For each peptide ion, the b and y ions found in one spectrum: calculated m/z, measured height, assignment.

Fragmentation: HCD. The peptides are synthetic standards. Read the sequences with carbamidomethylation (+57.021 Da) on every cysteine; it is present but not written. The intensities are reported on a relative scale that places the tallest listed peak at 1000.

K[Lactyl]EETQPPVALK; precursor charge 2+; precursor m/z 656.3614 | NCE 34
147.113:94 [y1] 260.197:75 [y2]
330.166:315 [b2] 331.234:110 [y3]
393.187:14 [b6(2+)] 430.302:17 [y4]
441.714:8 [b7(2+)] 459.209:211 [b3]
491.248:5 [b8(2+)] 527.355:83 [y5]
560.256:49 [b4] 583.309:11 [b10(2+)]
624.408:1000 [y6] 688.315:64 [b5]
752.466:35 [y7] 785.368:16 [b6]
853.514:149 [y8] 882.420:6 [b7]
981.489:9 [b8] 982.557:311 [y9]
1052.526:7 [b9] 1111.599:119 [y10]

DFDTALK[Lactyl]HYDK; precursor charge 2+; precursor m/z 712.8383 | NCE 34
147.113:342 [y1] 262.140:264 [y2]
263.103:694 [b2] 378.130:440 [b3]
425.203:395 [y3] 438.235:52 [y6(2+)]
473.753:94 [y7(2+)] 479.177:206 [b4]
524.277:201 [y8(2+)] 550.214:182 [b5]
562.262:1000 [y4] 581.791:162 [y9(2+)]
655.325:74 [y10(2+)] 663.298:69 [b6]
762.378:763 [y5] 863.415:40 [b7]
875.462:779 [y6] 946.499:773 [y7]
1000.473:50 [b8] 1047.547:663 [y8]
1162.574:766 [y9] 1278.564:60 [b10]

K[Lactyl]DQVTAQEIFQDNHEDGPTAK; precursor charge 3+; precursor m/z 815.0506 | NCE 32
147.113:181 [y1] 218.150:180 [y2]
316.150:712 [b2] 319.198:15 [y3]
358.185:37 [b6(2+)] 416.250:87 [y4]
422.214:6 [b7(2+)] 427.704:26 [y8(2+)]
444.209:1000 [b3] 473.272:513 [y5]
484.725:23 [y9(2+)] 542.239:22 [y10(2+)]
543.277:331 [b4] 588.299:176 [y6]
606.268:51 [y11(2+)] 644.325:23 [b5]
679.802:160 [y12(2+)] 715.362:47 [b6]
717.341:98 [y7] 736.344:75 [y13(2+)]
800.866:166 [y14(2+)] 843.421:32 [b7]
854.400:70 [y8] 864.895:66 [y15(2+)]
900.413:184 [y16(2+)] 950.937:412 [y17(2+)]
968.443:131 [y9] 972.463:100 [b8]
985.940:5 [b16(2+)] 1000.471:139 [y18(2+)]
1064.501:130 [y19(2+)] 1083.470:121 [y10]
1085.547:14 [b9] 1113.501:24 [b19(2+)]
1122.014:100 [y20(2+)] 1211.529:176 [y11]
1358.597:354 [y12] 1471.681:112 [y13]
1475.701:7 [b12] 1600.724:136 [y14]
1728.782:6 [y15] 1799.819:7 [y16]
1900.867:8 [y17]

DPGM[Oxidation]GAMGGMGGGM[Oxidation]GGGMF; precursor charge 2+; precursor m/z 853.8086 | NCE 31
166.086:1000 [y1] 213.087:454 [b2]
270.108:268 [b3] 297.127:510 [y2]
417.144:510 [b4] 468.191:81 [y5]
474.165:661 [b5] 545.202:971 [b6]
672.248:30 [y7] 676.243:763 [b7]
733.264:244 [b8] 786.291:167 [y9]
790.286:334 [b9] 921.326:239 [b10]
974.353:81 [y11] 978.348:322 [b11]
1031.374:76 [y12] 1035.369:93 [b12]
1092.391:352 [b13] 1162.415:26 [y13]
1233.452:16 [y14] 1239.426:45 [b14]
1296.448:96 [b15] 1353.469:28 [b16]

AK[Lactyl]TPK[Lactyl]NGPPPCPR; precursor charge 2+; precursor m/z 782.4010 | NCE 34
175.119:1000 [y1] 272.160:637 [b2]
272.172:353 [y2] 373.208:605 [b3]
746.882:454 [y12(2+)] 780.382:745 [y7]

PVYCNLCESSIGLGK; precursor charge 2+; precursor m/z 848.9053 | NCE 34
147.113:221 [y1] 197.128:1000 [b2]
204.134:699 [y2] 317.218:220 [y3]
360.192:351 [b3] 374.240:798 [y4]
487.324:209 [y5] 520.222:140 [b4]
574.356:219 [y6] 634.265:147 [b5]
661.388:255 [y7] 747.349:181 [b6]
790.430:247 [y8] 907.380:49 [b7]
950.461:600 [y9] 1036.423:73 [b8]
1063.545:245 [y10] 1123.455:50 [b9]
1177.588:312 [y11] 1210.487:51 [b10]
1337.619:354 [y12] 1500.682:399 [y13]
1599.750:37 [y14]

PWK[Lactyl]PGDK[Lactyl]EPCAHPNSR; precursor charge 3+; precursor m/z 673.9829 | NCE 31
175.119:546 [y1] 237.127:110 [y4(2+)]
284.139:844 [b2] 305.656:23 [y5(2+)]
376.194:74 [y3] 469.717:12 [y8(2+)]
473.247:728 [y4] 477.240:8 [b7(2+)]
484.255:1000 [b3] 581.308:48 [b4]
590.288:547 [b9(2+)] 610.306:473 [y5]
634.296:87 [y10(2+)] 670.303:22 [b10(2+)]
681.343:235 [y6] 720.320:157 [y12(2+)]
753.357:68 [b6] 768.847:53 [y13(2+)]
841.373:13 [y7] 953.473:139 [b7]
1082.515:142 [b8] 1267.585:15 [y10]

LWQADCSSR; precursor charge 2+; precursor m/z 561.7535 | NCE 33
175.119:206 [y1] 262.151:29 [y2]
300.171:223 [b2] 349.183:56 [y3]
428.229:22 [b3] 499.266:11 [b4]
509.214:281 [y4] 624.241:167 [y5]
695.278:554 [y6] 823.336:1000 [y7]
1009.416:89 [y8]

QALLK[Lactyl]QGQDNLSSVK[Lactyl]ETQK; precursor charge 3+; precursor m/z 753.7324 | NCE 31
147.113:382 [y1] 200.103:222 [b2]
253.134:43 [y4(2+)] 275.171:27 [y2]
313.187:656 [b3] 376.219:323 [y3]
426.271:279 [b4] 470.267:117 [b8(2+)]
505.262:281 [y4] 546.301:22 [y9(2+)]
603.322:61 [y10(2+)] 626.387:173 [b5]
641.344:102 [b11(2+)] 705.378:538 [y5]
728.376:10 [b13(2+)] 804.446:380 [y6]
811.467:15 [b7] 817.405:17 [y14(2+)]
891.478:297 [y7] 917.463:45 [y15(2+)]
978.510:1000 [y8] 1030.547:23 [y17(2+)]
1054.553:13 [b9] 1091.594:93 [y9]
1320.664:20 [y11]

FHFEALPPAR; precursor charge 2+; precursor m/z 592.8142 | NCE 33
175.119:83 [y1] 246.156:27 [y2]
285.135:761 [b2] 343.209:25 [y3]
432.203:170 [b3] 440.262:331 [y4]
519.280:184 [y9(2+)] 553.346:92 [y5]
561.246:42 [b4] 624.383:209 [y6]
632.283:63 [b5] 745.367:34 [b6]
753.425:376 [y7] 900.494:1000 [y8]
1010.509:10 [b9] 1037.553:11 [y9]

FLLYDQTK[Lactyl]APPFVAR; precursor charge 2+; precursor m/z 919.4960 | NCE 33
175.119:92 [y1] 246.156:82 [y2]
261.160:471 [b2] 345.224:38 [y3]
374.244:129 [b3] 492.293:22 [y4]
537.307:10 [b4] 589.346:71 [y5]
652.334:26 [b5] 686.398:1000 [y6]
757.436:435 [y7] 780.393:11 [b6]
881.440:10 [b7] 957.552:289 [y8]
1058.599:314 [y9] 1186.658:201 [y10]
1301.685:349 [y11] 1464.748:206 [y12]
1577.832:80 [y13]

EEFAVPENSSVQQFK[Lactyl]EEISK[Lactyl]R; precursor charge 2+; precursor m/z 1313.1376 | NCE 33
175.119:531 [y1] 259.092:1000 [b2]
375.235:116 [y2] 406.161:966 [b3]
462.267:617 [y3] 477.198:712 [b4]
575.351:348 [y4] 704.394:396 [y5]
833.436:431 [y6] 1025.508:322 [y16(2+)]
1033.552:425 [y7] 1180.621:547 [y8]
1308.679:413 [y9] 1436.738:562 [y10]
1622.838:161 [y12] 1709.870:213 [y13]